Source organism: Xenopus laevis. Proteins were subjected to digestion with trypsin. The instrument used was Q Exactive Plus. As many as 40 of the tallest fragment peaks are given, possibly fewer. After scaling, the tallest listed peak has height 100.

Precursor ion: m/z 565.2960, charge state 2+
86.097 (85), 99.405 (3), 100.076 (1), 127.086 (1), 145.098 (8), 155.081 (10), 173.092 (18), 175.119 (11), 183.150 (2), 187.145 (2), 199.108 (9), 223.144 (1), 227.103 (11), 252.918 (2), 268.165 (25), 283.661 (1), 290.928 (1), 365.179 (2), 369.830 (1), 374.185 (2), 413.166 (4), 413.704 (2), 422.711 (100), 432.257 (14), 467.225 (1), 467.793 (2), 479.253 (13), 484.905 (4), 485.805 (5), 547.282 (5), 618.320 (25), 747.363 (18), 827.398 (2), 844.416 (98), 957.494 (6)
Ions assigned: 86.097 (imm. L/I), 145.098 (a2+), 155.081 (b2-H2O+), 173.092 (b2+), 175.119 (y1+), 199.108 (internal PE-CO), 227.103 (internal PE), 268.165 (b3-H2O+), 365.179 (y6-H2O++), 374.185 (y6++), 413.166 (internal PEAD), 413.704 (y7-H2O++), 422.711 (y7++), 432.257 (y3+), 479.253 (y8++), 547.282 (y4+), 618.320 (y5+), 747.363 (y6+), 844.416 (y7+), 957.494 (y8+)
Candidate sequences:
1. ATLPEADKER (0.99)
PTMs: none; Backbone bonds with an ion: 7 of 9; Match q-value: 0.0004; Precursor neutral mass: 1128.577 Da; Residues the ladder does not order: A1-T2, K8-E9